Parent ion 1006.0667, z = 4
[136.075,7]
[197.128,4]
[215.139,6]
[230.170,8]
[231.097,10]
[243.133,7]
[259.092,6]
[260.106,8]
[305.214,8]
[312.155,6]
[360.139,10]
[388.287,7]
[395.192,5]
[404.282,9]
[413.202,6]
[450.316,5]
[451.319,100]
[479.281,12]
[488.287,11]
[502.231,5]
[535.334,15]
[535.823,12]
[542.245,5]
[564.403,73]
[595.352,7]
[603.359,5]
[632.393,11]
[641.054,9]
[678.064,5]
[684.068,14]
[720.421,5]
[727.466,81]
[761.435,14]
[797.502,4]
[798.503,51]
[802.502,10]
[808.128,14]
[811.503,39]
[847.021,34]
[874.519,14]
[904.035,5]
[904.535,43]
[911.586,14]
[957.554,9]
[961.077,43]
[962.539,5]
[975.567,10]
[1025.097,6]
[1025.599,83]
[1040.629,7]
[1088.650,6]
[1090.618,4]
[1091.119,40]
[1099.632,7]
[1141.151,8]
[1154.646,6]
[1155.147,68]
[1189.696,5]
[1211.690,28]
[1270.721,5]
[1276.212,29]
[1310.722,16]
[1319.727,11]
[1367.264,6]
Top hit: [TMTpro]-VLDELTLTK[TMTpro]ADLEMQIESLTEELAYLK[TMTpro]
Probability correct: 99%
PTMs: a TMTpro tag on the N-terminus, a TMTpro tag on K9 and a TMTpro tag on K27
Monoisotopic mass: 4020.2414 Da
From protein: Keratin, type I cytoskeletal 10 (KRT10, P13645)
Location: 258-284
Taxon: Homo sapiens
Observed mass: 4020.238 Da
Peak annotations: 451.319 y1; 1025.599 b13^2; 727.466 y3; 564.403 y2; 1155.147 b15^2; 798.503 y4; 961.077 b12^2; 904.535 b11^2; 1091.119 b14^2; 811.503 b9^2; 847.021 b10^2; 1276.212 b17^2; 1211.690 b16^2; 1310.722 b18-H2O^2; 761.435 b4; 874.519 b5; 911.586 y5; 1319.727 b18^2; 632.393 b3; 802.502 b9-H2O^2; 231.097 int TE; 975.567 b6; 360.139 int TEE; 404.282 b1; 957.554 b6-H2O; 260.106 int MQ; 305.214 cleaved tag; 243.133 int EL; 1040.629 y6; 136.075 Y immonium; 259.092 int EE; 215.139 int LT; 1088.650 b7; 1367.264 b19-H2O^2; 720.421 int TK[TMTpro]AD; 1189.696 b8; 1270.721 y8; 502.231 int LEMQ; 197.128 int LT-H2O

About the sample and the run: The specimen is from Homo sapiens. The enzyme used for digestion was trypsin. MS/MS on Orbitrap Exploris 480, fragmentation by HCD.